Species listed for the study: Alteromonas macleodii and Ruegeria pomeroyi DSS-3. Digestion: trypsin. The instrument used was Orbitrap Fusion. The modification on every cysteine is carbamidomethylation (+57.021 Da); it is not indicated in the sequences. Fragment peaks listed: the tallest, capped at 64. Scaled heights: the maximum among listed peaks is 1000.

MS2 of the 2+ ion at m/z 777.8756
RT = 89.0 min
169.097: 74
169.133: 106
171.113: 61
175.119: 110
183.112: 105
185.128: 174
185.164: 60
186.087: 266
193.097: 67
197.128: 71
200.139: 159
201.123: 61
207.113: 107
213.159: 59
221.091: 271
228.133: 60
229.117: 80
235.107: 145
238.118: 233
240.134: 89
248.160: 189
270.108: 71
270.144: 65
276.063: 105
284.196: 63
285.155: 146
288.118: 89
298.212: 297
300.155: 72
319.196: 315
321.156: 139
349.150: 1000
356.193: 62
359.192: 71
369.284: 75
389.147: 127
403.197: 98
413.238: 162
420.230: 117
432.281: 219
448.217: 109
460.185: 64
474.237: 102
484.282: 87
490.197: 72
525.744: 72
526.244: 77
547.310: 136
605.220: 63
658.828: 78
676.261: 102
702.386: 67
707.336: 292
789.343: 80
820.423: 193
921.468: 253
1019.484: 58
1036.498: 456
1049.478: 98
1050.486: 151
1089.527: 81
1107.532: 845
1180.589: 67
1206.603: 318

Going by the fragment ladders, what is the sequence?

The precursor, m/z 777.8756 with charge state 2+, has neutral mass 1553.737 Da.

y ions in order from the C-terminus, measured from water plus a proton (19.018):
y2 248.160: +229.142 = maybe K + T; order not shown
y3 319.196: +71.036 = A
y4 432.281: +113.085 = L/I
y5 547.310: +115.029 = D
y6 707.336: +160.026 = C(+57.02)
y7 820.423: +113.087 = L/I
y8 921.468: +101.045 = T
y9 1036.498: +115.030 = D
y10 1107.532: +71.034 = A
y11 1206.603: +99.071 = V
From the end of the y ladder to the whole peptide (MH+): 348.14 = an unassigned stretch

b series, read from the N-terminus, starting from a proton (1.007):
b2 221.091: +220.084 = maybe G + Y; order not shown
b3 349.150: +128.059 = Q
b4 448.217: +99.067 = V

Putting the steps together: {220.084}QVADTLCDLA{229.142}. This is not a full sequence. Each L may be isoleucine.

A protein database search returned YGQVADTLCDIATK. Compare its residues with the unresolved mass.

- YG: calculated 220.085, observed 220.084
- TK: calculated 229.143, observed 229.142
Its calculated mass is 1553.740 Da, and the precursor gives 1553.737.

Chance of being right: 99%
Ions assigned:
171.113  internal VA
185.128  internal IA
186.087  internal GQ
193.097  a2
200.139  internal QV-CO
201.123  internal DI-CO
221.091  b2
228.133  internal QV
229.117  internal DI
248.160  y2
270.108  internal ADT-H2O
276.063  internal CD
285.155  internal GQV
288.118  internal ADT
300.155  internal DIA
319.196  y3
321.156  a3
349.150  b3
356.193  internal GQVA
389.147  internal LCD
432.281  y4
448.217  b4
460.185  internal CDIA
490.197  internal DTLC
547.310  y5
658.828  y12-H2O++
707.336  y6
820.423  y7
921.468  y8
1036.498  y9
1089.527  y10-H2O
1107.532  y10
1206.603  y11